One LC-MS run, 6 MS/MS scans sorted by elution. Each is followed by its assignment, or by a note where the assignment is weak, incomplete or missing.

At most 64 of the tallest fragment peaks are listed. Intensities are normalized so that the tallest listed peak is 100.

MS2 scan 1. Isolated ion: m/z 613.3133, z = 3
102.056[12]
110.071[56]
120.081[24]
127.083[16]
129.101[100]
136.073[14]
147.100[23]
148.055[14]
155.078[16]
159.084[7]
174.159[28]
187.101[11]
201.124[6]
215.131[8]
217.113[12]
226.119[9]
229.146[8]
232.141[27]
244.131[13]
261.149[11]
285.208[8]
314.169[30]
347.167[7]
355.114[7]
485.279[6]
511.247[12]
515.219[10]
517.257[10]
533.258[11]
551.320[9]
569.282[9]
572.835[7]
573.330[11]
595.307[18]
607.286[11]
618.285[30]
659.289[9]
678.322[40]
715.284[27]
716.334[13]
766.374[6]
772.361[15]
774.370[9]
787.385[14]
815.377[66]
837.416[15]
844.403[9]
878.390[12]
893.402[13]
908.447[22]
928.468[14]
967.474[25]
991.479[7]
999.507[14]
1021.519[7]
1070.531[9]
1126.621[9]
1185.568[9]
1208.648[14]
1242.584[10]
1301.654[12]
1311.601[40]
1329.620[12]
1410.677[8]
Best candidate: RGYTEAHIAADGSVFNK isolated at M+2 (90%)
Peak identities: 766.374 [y7], 837.416 [y8 +A], 908.447 [y9 +A], 1021.519 [y10 +I], 607.286 [b5], 678.322 [b6 +A], 815.377 [b7 +H], 928.468 [b8 +I], 999.507 [b9 +A], 1070.531 [b10 +A], 1185.568 [b11 +D], 1242.584 [b12 +G], 1329.620 [b13 +S], 244.131 [y2-NH3], 1311.601 [b13-H2O], 1410.677 [b14-H2O], 787.385 [a7], 102.056 [imm E], 110.071 [imm H], 120.081 [imm F], 136.073 [imm Y]

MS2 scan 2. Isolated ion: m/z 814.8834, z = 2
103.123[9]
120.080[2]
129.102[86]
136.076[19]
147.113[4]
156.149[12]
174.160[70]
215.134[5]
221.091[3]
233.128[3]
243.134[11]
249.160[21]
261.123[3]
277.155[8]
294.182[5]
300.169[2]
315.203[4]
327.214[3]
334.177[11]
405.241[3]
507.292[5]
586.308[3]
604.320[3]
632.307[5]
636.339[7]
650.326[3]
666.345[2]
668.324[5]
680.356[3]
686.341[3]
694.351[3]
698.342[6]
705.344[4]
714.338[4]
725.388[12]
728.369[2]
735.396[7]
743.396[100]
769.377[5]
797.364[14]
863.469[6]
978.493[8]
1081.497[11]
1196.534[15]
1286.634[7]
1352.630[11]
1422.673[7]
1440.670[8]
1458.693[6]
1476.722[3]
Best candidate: LYGVDCN[+0.9840]QVENVFK (98%)
Peak identities: 147.113 [y1 +K], 294.182 [y2 +F], 507.292 [y4 +NV], 636.339 [y5 +E], 735.396 [y6 +V], 863.469 [y7 +Q], 978.493 [y8 +N[+0.9840]], 1081.497 [y9 +C], 1196.534 [y10 +D], 1352.630 [y12 +GV], 277.155 [b2 +LY], 334.177 [b3 +G], 129.102 [y1-H2O], 249.160 [a2], 120.080 [imm F], 136.076 [imm Y]

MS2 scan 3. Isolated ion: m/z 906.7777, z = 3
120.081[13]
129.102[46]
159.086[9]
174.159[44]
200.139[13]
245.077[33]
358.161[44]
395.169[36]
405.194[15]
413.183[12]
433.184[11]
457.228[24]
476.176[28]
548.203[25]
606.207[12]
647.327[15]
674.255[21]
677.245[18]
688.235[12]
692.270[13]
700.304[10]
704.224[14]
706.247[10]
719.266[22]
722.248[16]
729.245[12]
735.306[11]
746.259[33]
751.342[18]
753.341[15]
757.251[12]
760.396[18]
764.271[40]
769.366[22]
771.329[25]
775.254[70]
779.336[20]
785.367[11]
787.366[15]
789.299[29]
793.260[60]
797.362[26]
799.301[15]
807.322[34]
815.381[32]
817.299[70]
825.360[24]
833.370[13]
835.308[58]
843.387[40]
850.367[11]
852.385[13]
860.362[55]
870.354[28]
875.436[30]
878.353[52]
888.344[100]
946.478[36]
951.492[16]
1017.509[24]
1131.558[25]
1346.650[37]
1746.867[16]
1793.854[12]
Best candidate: DEIVLTGNSVENVSQNAADIQQICR isolated at M+2 (60%); DEIVLTGN[+0.9840]SVENVSQNAADIQQICR isolated at M+1 (15%); DEIVLTGNSVEN[+0.9840]VSQNAADIQQICR isolated at M+1 (15%)
Peak identities for the first candidate: 647.327 [y5], 875.436 [y7 +DI], 946.478 [y8 +A], 1017.509 [y9 +A], 1131.558 [y10 +N], 1346.650 [y12 +SQ], 245.077 [b2 +DE], 358.161 [b3 +I], 457.228 [b4 +V]

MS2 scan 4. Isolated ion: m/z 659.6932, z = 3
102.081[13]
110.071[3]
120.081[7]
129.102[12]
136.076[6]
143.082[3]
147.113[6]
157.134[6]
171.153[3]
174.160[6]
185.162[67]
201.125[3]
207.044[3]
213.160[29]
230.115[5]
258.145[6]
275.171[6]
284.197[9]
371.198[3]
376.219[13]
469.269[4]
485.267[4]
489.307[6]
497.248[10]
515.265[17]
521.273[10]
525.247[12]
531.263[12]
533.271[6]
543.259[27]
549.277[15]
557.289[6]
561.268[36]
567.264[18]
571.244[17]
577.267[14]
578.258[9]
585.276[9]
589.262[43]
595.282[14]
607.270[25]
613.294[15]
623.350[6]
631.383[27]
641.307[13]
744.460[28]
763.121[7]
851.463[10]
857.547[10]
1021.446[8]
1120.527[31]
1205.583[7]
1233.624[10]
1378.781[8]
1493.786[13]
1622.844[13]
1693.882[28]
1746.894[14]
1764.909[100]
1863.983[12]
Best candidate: LVAAEDGSGVGAAIIAALTQK with a sodium ion in place of a proton (+21.982 Da) (unlocalised) (90%)
Peak identities: 147.113 [y1 +K], 275.171 [y2 +Q], 376.219 [y3 +T], 489.307 [y4 +L], 631.383 [y6 +AA], 744.460 [y7 +I], 857.547 [y8 +I], 1493.786 [y16], 1622.844 [y17 +E], 1693.882 [y18 +A], 1764.909 [y19 +A], 1863.983 [y20 +V], 213.160 [b2 +LV], 284.197 [b3 +A], 1120.527 [b13], 1233.624 [b14 +I], 129.102 [y1-H2O], 258.145 [y2-NH3], 1746.894 [y19-H2O], 185.162 [a2], 143.082 [internal AA], 230.115 [internal TQ]

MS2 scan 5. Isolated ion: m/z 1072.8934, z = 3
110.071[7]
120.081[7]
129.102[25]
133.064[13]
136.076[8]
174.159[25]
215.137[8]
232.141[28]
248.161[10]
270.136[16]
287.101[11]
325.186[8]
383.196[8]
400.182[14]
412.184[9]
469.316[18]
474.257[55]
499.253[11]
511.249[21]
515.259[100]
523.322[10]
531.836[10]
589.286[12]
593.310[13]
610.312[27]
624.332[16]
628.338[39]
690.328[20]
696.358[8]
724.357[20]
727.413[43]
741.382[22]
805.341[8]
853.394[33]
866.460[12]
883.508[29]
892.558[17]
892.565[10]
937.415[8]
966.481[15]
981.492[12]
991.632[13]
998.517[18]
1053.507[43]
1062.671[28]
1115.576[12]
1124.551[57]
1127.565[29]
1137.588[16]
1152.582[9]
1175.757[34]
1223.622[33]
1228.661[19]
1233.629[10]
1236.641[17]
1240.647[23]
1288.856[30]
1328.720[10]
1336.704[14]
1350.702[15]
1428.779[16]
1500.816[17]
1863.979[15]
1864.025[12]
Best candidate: DGNLVEVPSNEVVPGDILQLEDGVVIPADGR isolated at M+1 (85%); anything else (15%)
Peak identities: 232.141 [y2 +GR], 515.259 [y5 +PAD], 628.338 [y6 +I], 727.413 [y7 +V], 883.508 [y9 +GV], 998.517 [y10 +D], 1127.565 [y11 +E], 1240.647 [y12 +L], 1863.979 [y18], 287.101 [b3 +DGN], 400.182 [b4 +L], 499.253 [b5 +V], 866.460 [y9-NH3], 981.492 [y10-NH3], 1223.622 [y12-NH3], 1350.702 [y13-H2O], 1236.641 [y24-NH3^2], 383.196 [internal PGDI], 624.332 [internal PGDILQ]

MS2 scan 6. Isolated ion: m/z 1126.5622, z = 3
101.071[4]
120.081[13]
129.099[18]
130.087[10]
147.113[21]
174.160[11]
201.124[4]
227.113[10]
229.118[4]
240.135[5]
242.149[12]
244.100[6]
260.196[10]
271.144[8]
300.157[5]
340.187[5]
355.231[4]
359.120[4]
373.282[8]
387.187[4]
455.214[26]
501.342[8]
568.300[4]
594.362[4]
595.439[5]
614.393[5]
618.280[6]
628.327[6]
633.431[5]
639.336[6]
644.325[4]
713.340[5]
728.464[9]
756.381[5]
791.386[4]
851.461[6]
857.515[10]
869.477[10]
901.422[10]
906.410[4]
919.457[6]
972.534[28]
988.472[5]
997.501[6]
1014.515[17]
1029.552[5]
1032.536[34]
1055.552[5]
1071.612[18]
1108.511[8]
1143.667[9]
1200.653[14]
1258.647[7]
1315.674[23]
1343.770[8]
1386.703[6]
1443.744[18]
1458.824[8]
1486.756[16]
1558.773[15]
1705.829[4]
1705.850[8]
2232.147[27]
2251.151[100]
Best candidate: LQLGSIEQYPEIDIAFDGADEVDENLQLIK isolated at M+2 (99%)
Peak identities: 147.113 [y1 +K], 260.196 [y2 +I], 373.282 [y3 +L], 501.342 [y4 +Q], 728.464 [y6 +NL], 857.515 [y7 +E], 972.534 [y8 +D], 1071.612 [y9 +V], 1200.653 [y10 +E], 1315.674 [y11 +D], 1386.703 [y12 +A], 1443.744 [y13 +G], 1558.773 [y14 +D], 1705.829 [y15 +F], 242.149 [b2 +LQ], 355.231 [b3 +L], 869.477 [b8], 1032.536 [b9 +Y], 1258.647 [b11 +PE], 1486.756 [b13 +ID], 130.087 [y1-NH3], 594.362 [b6-H2O], 851.461 [b8-H2O], 1014.515 [b9-H2O], 201.124 [internal SI], 229.118 [internal ID], 300.157 [internal DIA], 340.187 [internal PEI], 359.120 [internal DEN], 387.187 [internal GSIE], 455.214 [internal PEID], 568.300 [internal PEIDI], 639.336 [internal PEIDIA], 101.071 [imm Q], 120.081 [imm F]

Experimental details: Digest: trypsin.